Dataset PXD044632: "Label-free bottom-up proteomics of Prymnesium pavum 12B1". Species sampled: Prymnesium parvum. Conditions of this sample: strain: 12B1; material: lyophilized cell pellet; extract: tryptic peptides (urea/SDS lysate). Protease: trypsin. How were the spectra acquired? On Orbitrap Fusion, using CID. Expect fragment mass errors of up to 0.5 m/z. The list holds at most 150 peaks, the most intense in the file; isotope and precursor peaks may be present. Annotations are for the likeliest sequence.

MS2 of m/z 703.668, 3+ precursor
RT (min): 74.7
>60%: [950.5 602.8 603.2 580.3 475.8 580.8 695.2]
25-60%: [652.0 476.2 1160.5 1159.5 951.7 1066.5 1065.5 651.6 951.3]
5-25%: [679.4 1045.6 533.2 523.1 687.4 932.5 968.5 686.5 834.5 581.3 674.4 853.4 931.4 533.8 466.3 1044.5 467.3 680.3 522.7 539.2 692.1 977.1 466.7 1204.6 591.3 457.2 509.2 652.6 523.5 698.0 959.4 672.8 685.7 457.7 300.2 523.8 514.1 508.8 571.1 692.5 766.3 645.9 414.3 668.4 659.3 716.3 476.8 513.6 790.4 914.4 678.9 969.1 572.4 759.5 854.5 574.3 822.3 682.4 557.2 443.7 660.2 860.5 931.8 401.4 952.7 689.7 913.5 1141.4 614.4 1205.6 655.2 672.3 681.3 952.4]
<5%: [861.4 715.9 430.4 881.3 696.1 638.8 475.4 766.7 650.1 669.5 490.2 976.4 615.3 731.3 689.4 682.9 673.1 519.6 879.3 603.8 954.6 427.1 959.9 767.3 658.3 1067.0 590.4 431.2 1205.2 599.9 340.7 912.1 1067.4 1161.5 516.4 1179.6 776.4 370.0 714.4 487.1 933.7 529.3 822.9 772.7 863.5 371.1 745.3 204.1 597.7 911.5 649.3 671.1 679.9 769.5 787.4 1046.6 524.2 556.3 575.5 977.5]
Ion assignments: y8 = 950.5, b12^2 = 580.3, y8^2 = 475.8, b12 = 1159.5, y9 = 1065.5, y8+i = 951.3, y5 = 679.4, y9^2 = 533.2, b11^2 = 523.1, y8-H2O = 932.5, y7 = 853.4, b10 = 931.4, b10^2 = 466.3, b11 = 1044.5, b6 = 539.2, b10-H2O^2 = 457.2, y6 = 766.3, b8 = 759.5, y7+i = 854.5, b9 = 860.5, y8-H2O+i = 933.7
Candidate: ATHTAGGYTALDPSSPM[Oxidation]FIR
Confidence in the match: 99%
Modified residues: oxidation on M17
Molecular formula: C92H141N25O30S
Share of listed intensity explained: 30%
Backbone bonds with an ion: 9 of 19
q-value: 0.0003
Protein match: GS catalytic domain-containing protein (AB1Y20_016737, A0AB34IBY2)
Protein positions: 178-197